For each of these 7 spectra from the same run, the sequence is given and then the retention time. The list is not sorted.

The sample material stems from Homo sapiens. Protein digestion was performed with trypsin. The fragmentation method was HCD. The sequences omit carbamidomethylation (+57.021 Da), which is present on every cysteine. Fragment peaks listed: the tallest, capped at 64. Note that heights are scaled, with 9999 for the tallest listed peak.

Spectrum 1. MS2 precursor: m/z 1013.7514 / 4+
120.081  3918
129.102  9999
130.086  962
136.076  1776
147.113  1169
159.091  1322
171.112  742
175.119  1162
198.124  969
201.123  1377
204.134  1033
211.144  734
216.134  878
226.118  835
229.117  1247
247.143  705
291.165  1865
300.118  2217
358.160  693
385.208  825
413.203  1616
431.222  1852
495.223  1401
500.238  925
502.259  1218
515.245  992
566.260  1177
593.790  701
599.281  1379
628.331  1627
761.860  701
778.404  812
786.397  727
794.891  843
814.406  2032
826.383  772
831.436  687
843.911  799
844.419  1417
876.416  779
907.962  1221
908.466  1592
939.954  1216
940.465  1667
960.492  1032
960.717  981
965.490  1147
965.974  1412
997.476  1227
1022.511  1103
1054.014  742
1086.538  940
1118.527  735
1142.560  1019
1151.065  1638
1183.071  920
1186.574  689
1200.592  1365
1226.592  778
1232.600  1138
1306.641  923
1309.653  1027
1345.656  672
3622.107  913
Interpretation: KSPSDLWKEDLAAFVEELDKVESQEREDVLAGM(+15.99)SGK - 99%
Identified fragments: immonium F at 120.081 | y1-H2O at 129.102 | y1-NH3 at 130.086 | y1 at 147.113 | immonium W at 159.091 | b2-H2O at 198.124 | y2 at 204.134 | b2 at 216.134 | y3 at 291.165 | int. PSD at 300.118 | int. EDL at 358.160 | int. PSDL at 413.203 | y5-CH4SO at 431.222 | y5 at 495.223 | y6-CH4SO at 502.259 | b5 at 515.245 | y6 at 566.260 | b10^2 at 593.790 | int. PSDLW at 599.281 | b6 at 628.331 | y14^2 at 761.860 | y8 at 778.404 | b14-NH3^2 at 786.397 | b14^2 at 794.891 | b7 at 814.406 | y15^2 at 826.383 | y9-NH3 at 876.416 | y17-CH4SO^2 at 907.962 | y17-CH4SO^2 iso1 at 908.466 | y17^2 at 939.954 | y18^2 at 997.476 | y19^2 at 1054.014 | y20-CH4SO^2 at 1086.538 | y20^2 at 1118.527 | b20-H2O^2 at 1142.560 | y21-CH4SO^2 at 1151.065 | y21^2 at 1183.071 | b10 at 1186.574 | y22-CH4SO^2 at 1200.592 | y22^2 at 1232.600
Retention time: 227.1 min

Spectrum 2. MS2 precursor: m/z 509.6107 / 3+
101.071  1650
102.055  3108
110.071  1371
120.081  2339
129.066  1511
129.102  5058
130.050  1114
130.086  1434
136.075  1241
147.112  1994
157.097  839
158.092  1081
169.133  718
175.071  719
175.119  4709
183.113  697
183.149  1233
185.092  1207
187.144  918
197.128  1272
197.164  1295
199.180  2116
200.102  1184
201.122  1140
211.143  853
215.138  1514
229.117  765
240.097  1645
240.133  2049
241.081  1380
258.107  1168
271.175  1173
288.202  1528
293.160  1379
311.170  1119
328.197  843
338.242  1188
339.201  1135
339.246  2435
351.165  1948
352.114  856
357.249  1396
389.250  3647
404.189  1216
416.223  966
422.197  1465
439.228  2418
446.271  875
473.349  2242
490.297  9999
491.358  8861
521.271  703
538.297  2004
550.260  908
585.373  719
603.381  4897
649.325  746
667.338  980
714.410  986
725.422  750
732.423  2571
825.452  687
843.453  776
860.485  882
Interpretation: (-17.03)-QKAQVEQELTTLR - 99%
Identified fragments: immonium Q at 101.071 | immonium E at 102.055 | y1-NH3 at 158.092 | y1 at 175.119 | int. LT-CO at 187.144 | int. LT-H2O at 197.128 | int. AQ at 200.102 | int. VE-CO at 201.122 | int. LT at 215.138 | int. VE at 229.117 | int. EQ-H2O at 240.097 | b2 at 240.133 | int. EQ at 258.107 | y2-NH3 at 271.175 | y2 at 288.202 | b3-H2O at 293.160 | b3 at 311.170 | int. KAQ at 328.197 | y3 at 389.250 | b4 at 439.228 | y4 at 490.297 | b5-NH3 at 521.271 | b5 at 538.297 | y5-H2O at 585.373 | y5 at 603.381 | b6-H2O at 649.325 | b6 at 667.338 | y6-H2O at 714.410 | y6 at 732.423 | y7-NH3 at 843.453 | y7 at 860.485
Retention time: 95.4 min

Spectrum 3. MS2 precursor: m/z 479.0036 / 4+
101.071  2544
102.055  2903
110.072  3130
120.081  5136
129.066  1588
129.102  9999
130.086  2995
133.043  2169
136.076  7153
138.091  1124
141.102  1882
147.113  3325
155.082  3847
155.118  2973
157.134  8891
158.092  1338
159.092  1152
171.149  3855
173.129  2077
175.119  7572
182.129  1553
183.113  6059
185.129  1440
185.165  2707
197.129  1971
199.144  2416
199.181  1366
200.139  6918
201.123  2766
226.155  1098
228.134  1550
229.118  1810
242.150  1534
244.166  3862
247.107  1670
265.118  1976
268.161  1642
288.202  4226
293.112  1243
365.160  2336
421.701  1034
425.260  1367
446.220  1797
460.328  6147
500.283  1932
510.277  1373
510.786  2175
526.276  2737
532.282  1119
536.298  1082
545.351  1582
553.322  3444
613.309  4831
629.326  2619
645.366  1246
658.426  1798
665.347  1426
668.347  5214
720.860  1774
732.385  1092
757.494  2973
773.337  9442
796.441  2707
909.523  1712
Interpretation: NLQVEYEQLKDQHLR - 99%
Identified fragments: immonium Q at 101.071 | immonium E at 102.055 | immonium H at 110.072 | immonium Y at 136.076 | y1-NH3 at 158.092 | y1 at 175.119 | a2 at 200.139 | b2 at 228.134 | y2 at 288.202 | y3 at 425.260 | y8-NH3^2 at 510.786 | y4-NH3 at 536.298 | y4 at 553.322 | y10^2 at 665.347 | y5 at 668.347 | y11-H2O^2 at 720.860 | y6 at 796.441 | y7 at 909.523
Retention time: 64.1 min

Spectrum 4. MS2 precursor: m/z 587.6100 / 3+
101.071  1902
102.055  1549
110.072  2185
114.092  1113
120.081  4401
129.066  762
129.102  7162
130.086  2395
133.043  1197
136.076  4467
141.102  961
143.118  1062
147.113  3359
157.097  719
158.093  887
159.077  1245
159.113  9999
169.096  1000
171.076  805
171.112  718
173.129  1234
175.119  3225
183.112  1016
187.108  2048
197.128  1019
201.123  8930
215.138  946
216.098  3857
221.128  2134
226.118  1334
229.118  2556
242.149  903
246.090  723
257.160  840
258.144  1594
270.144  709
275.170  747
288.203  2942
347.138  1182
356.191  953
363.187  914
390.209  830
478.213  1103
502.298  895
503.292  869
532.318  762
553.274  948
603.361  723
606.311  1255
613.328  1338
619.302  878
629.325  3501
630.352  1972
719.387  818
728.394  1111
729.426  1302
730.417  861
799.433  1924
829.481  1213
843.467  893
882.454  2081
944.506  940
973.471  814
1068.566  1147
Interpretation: SVTGGMCSVYLKDSEK - 99%
Identified fragments: immonium E at 102.055 | y1-H2O at 129.102 | y1-NH3 at 130.086 | immonium C(cam) at 133.043 | immonium Y at 136.076 | y1 at 147.113 | a2 at 159.113 | b2-H2O at 169.096 | b2 at 187.108 | int. TGG at 216.098 | int. GGM at 246.090 | y2-H2O at 258.144 | b3-H2O at 270.144 | int. CSV at 347.138 | y3 at 363.187 | y4 at 478.213 | y5 at 606.311 | y6 at 719.387 | y7 at 882.454 | y9 at 1068.566
Retention time: 40.9 min

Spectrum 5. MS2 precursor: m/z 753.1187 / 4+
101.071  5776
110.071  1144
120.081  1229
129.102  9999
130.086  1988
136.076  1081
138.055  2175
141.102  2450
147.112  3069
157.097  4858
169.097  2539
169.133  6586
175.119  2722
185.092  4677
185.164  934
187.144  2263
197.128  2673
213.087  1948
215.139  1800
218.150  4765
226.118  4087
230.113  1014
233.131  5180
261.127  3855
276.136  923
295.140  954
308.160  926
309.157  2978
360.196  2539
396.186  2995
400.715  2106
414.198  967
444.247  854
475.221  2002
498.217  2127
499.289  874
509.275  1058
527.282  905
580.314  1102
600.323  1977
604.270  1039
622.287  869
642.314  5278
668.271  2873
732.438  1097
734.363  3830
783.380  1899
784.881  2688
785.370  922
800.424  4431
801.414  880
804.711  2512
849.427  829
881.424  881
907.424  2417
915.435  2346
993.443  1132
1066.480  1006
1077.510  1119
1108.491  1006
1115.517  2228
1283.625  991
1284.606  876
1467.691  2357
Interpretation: SPQTLAPVGEDAM(+15.99)KTPSPAAEDAREPEAK - 99%
Identified fragments: immonium Q at 101.071 | y1-H2O at 129.102 | y1-NH3 at 130.086 | y1 at 147.112 | a2 at 157.097 | b2 at 185.092 | y2 at 218.150 | b3-H2O at 295.140 | b4-H2O at 396.186 | y7^2 at 400.715 | b4 at 414.198 | y4 at 444.247 | int. PVGED at 498.217 | a5 at 499.289 | b5-H2O at 509.275 | b5 at 527.282 | b6-H2O at 580.314 | y12^2 at 642.314 | y14^2 at 734.363 | y15^2 at 784.881 | y7 at 800.424 | y23^3 at 804.711 | b11-H2O at 1077.510 | y12 at 1283.625 | y14 at 1467.691
Retention time: 40.0 min

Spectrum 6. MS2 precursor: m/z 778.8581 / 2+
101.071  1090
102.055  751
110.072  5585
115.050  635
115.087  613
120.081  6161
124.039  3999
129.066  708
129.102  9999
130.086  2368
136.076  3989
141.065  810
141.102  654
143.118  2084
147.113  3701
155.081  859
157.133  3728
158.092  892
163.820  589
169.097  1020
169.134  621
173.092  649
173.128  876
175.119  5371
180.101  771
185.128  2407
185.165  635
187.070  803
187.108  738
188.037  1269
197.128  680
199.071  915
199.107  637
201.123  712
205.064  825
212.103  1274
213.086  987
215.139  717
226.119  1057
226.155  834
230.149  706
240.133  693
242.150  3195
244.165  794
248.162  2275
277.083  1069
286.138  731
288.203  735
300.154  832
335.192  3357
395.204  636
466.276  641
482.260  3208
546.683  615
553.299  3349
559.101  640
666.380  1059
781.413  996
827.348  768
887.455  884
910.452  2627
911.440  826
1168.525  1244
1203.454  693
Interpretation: LAGM(+15.99)EEEDLAFSTK - 99%
Identified fragments: immonium E at 102.055 | immonium F at 120.081 | y1-H2O at 129.102 | y1-NH3 at 130.086 | y1 at 147.113 | a2 at 157.133 | b2 at 185.128 | y2-H2O at 230.149 | b3 at 242.150 | y2 at 248.162 | int. DLA at 300.154 | y3 at 335.192 | y4 at 482.260 | y5 at 553.299 | y6 at 666.380 | y7 at 781.413 | b8-CH4SO at 827.348 | y8 at 910.452 | y10 at 1168.525
Retention time: 75.6 min

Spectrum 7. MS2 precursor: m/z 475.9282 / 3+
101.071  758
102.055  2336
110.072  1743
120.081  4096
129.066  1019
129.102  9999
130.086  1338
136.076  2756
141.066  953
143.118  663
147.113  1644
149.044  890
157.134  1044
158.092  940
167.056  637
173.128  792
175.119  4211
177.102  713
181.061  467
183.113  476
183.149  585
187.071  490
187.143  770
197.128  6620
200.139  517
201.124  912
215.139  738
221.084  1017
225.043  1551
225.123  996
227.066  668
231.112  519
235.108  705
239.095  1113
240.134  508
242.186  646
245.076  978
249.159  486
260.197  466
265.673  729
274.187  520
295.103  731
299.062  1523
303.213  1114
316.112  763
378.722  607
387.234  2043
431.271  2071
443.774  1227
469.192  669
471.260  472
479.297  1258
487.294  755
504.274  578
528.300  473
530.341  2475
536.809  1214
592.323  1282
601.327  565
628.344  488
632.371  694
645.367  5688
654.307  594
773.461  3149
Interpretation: (-17.03)-QLEDALKDVQKR - 99%
Identified fragments: immonium Q at 101.071 | immonium E at 102.055 | y1-NH3 at 158.092 | y1 at 175.119 | int. DA at 187.071 | a2 at 197.128 | b2 at 225.123 | int. ED-H2O at 227.066 | int. LK at 242.186 | int. ED at 245.076 | y4^2 at 265.673 | y2 at 303.213 | int. EDA at 316.112 | y6-NH3^2 at 378.722 | y6^2 at 387.234 | y3 at 431.271 | y7^2 at 443.774 | b4 at 469.192 | y8^2 at 479.297 | y9-NH3^2 at 528.300 | y4 at 530.341 | y9^2 at 536.809 | y10-H2O^2 at 592.323 | y10^2 at 601.327 | y5-NH3 at 628.344 | y5 at 645.367 | y6 at 773.461
Retention time: 84.0 min